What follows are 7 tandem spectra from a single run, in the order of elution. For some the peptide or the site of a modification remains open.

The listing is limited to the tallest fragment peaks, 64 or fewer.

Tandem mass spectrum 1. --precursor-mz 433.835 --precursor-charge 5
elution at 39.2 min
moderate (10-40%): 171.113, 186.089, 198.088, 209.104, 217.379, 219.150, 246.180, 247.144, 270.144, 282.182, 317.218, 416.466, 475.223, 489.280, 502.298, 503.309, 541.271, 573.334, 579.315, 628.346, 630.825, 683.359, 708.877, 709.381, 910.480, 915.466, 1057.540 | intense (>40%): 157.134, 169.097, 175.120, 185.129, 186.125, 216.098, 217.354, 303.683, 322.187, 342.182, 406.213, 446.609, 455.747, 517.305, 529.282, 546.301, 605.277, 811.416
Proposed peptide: TNVLAHIGVGQDHHIAGQAVK, fairly high
Elemental formula: C94H153N31O28 | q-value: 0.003 | Protein's organism: Streptococcus mutans
Assignments:
246.180 y2
317.218 y3
502.298 y5
573.334 y6
630.825 y12^2
708.877 y14^2
216.098 b2
1057.540 y10-H2O
529.282 y10-H2O^2
198.088 b2-H2O
709.381 y14^2+i
Probably mixed in: IAPALKDGKNVFVGAHGNSIR, 5+, precursor 433.65. Ions: y1 175.120, b2 185.129, b3 282.182, y4 489.280, y5 546.301, y6 683.359, y8 811.416, y9 910.480

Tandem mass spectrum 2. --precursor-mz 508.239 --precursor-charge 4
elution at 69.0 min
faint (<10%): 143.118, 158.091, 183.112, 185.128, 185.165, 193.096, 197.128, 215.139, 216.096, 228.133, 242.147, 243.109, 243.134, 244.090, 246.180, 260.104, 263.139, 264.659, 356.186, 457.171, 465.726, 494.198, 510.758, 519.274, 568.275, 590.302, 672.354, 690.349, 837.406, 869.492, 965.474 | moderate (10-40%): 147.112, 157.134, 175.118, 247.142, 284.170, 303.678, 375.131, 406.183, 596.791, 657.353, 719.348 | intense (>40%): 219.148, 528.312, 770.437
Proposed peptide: MQDFTSQLNQFYKDHK, fairly high
Elemental formula: C90H132N24O28S | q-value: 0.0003 | Protein's organism: Streptococcus mutans
Assignments:
147.112 y1
284.170 y2
690.349 y5
837.406 y6
965.474 y7
260.104 b2
375.131 b3
Probably mixed in: ALGLKGKDDAELVEALC(+57.02)AR, 4+, precursor 508.02. Ions: y1 175.118, b2 185.128, b3 242.147, y3 406.183, y5 590.302, y6 719.348

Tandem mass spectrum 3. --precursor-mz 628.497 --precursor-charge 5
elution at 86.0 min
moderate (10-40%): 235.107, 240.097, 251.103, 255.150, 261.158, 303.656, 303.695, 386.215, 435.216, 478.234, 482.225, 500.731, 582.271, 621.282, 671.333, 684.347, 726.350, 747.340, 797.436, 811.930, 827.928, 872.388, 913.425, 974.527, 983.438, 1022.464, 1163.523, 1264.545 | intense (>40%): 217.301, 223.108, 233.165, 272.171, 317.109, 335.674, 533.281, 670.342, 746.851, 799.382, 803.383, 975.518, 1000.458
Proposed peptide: YSNDLKDFIADNHLDLTYSNEHFNPR, fairly high
Elemental formula: C139H200N38O46 | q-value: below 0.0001 | Protein's organism: Streptococcus mutans
Assignments:
272.171 y2
386.215 y3
533.281 y4
670.342 y5
335.674 y5^2
799.382 y6
913.425 y7
1000.458 y8
500.731 y8^2
1163.523 y9
803.383 y13^2
251.103 b2
983.438 b8
223.108 a2
233.165 internal-FI-CO
261.158 internal-FI
317.109 internal-SND

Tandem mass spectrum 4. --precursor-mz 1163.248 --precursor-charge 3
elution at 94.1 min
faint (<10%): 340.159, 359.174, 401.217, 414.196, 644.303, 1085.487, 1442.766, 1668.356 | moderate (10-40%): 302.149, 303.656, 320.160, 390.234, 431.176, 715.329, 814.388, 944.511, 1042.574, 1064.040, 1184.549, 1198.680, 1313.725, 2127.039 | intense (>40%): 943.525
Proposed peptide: FATVGGEAVDSVEVPDDLNMKDGVVPNQTISVGK, low
Assignments:
390.234 y4
943.525 y9
1042.574 y10
1198.680 y12
1313.725 y13
2127.039 y20
1064.040 y20^2
320.160 b3
302.149 b3-H2O
401.217 b4-H2O
644.303 b7-H2O
715.329 b8-H2O
340.159 internal-PNQ
359.174 internal-LNM
431.176 internal-DSVE

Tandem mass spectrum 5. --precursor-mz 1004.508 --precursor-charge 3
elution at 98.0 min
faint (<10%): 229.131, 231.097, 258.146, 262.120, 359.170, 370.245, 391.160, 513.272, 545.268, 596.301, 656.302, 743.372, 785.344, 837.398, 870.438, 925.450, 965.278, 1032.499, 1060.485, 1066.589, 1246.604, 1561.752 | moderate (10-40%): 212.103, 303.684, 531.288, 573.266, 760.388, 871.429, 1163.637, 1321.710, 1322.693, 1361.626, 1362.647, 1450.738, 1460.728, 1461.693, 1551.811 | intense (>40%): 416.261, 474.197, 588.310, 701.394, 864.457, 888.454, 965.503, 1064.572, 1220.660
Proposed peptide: KQIENFQPNFDVTETGVVTYIGDGIAR, high
Elemental formula: C134H207N35O44 | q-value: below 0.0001 | Protein's organism: Streptococcus mutans
Assignments:
416.261 y4
531.288 y5
588.310 y6
701.394 y7
864.457 y8
965.503 y9
1064.572 y10
1163.637 y11
1220.660 y12
1321.710 y13
1450.738 y14
1551.811 y15
370.245 b3
888.454 b7
1460.728 b12
1561.752 b13
229.131 y2-NH3
513.272 y5-H2O
596.301 b5-NH3
743.372 b6-NH3
870.438 b7-H2O
871.429 b7-NH3
837.398 b14-NH3^2
212.103 internal-PN
231.097 internal-TE
258.146 internal-TGV
262.120 internal-NF
359.170 internal-PNF
391.160 internal-ENF
474.197 internal-PNFD
573.266 internal-PNFDV

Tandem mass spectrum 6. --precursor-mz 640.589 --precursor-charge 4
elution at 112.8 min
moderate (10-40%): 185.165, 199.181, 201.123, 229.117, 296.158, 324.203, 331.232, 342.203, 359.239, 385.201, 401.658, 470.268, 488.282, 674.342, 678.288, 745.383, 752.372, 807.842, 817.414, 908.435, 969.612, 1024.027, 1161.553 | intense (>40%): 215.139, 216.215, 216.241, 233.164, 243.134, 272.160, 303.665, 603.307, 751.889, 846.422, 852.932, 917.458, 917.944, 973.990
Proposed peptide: TGILEVIEAMGGKVELSDRDDLAK, fairly high
Elemental formula: C109H187N29O39S | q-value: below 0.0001 | Protein's organism: Streptococcus mutans
Assignments:
331.232 y3
1161.553 y10
751.889 y14^2
817.414 y15^2
852.932 y16^2
917.458 y17^2
973.990 y18^2
272.160 b3
201.123 y2-NH3
908.435 y17-H2O^2
342.203 internal-LEV

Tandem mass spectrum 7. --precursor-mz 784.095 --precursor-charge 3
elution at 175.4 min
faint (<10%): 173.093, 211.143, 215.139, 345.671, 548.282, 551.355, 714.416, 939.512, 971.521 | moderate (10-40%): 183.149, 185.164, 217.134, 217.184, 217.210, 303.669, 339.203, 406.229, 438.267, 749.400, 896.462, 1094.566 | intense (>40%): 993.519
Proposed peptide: ATPIQVLYAWLTPFTEITSAK, fairly high
Elemental formula: C112H172N24O31 | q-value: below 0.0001 | Protein's organism: Streptococcus mutans
Assignments:
406.229 y4
749.400 y7
896.462 y8
993.519 y9
1094.566 y10
173.093 b2
939.512 b9-H2O
183.149 internal-PI-CO
211.143 internal-PI
215.139 internal-LT
339.203 internal-PIQ
438.267 internal-PIQV
551.355 internal-PIQVL
714.416 internal-PIQVLY

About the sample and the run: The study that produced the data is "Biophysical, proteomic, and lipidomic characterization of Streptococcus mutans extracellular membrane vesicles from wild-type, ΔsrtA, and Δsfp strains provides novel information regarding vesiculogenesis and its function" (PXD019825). The sample was taken from Streptococcus mutans serotype C. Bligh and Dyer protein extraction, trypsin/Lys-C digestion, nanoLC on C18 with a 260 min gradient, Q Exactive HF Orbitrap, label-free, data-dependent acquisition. The sample: material: cytoplasmic membrane; medium: Terleckyj defined medium; genotype: wild type. The proteins were cleaved with trypsin. The instrument in this experiment was Q Exactive HF.